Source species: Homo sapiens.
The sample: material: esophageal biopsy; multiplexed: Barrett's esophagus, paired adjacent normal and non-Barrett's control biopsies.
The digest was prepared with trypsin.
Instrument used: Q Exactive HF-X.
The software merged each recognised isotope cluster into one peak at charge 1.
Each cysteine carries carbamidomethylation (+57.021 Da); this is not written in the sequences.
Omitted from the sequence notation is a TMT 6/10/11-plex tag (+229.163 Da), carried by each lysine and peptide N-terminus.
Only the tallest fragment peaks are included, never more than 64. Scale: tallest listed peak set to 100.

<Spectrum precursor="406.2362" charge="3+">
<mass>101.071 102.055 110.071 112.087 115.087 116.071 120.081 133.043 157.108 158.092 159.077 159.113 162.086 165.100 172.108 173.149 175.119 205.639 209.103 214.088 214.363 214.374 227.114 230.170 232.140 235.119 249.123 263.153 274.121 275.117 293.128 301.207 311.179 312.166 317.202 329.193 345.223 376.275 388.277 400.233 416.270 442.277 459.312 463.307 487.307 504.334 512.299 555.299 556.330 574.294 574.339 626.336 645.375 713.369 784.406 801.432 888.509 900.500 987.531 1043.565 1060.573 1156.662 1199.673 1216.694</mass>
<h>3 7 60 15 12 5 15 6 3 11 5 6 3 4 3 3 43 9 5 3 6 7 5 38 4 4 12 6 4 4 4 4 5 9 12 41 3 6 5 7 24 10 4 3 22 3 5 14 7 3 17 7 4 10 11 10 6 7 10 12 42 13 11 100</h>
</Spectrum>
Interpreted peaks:
mz,ion
112.09,Imm-R-NH3
157.11,y1-H2O
158.09,y1-NH3
165.10,y3++
175.12,y1
230.17,intact tag
232.14,y2
312.17,y3-NH3
317.20,b1
329.19,y3
388.28,a2
400.23,parent-H2O+++
416.27,b2
459.31,a3
487.31,b3
555.30,y5-NH3
556.33,b4-H2O
574.34,b4
626.34,y6-NH3
645.38,b5
713.37,y7-NH3
784.41,y8-NH3
801.43,y8
888.51,b7
900.50,y9
1216.69,parent
Likeliest peptide: SVASASRPGR, 0.99
Mods: only the fixed ones; Theoretical neutral mass: 1215.6887 Da; Explained intensity: 57%; Bonds covered: 8 of 9; Peptide ends: one end was not made by the enzyme; Order taken from the database: S6-R7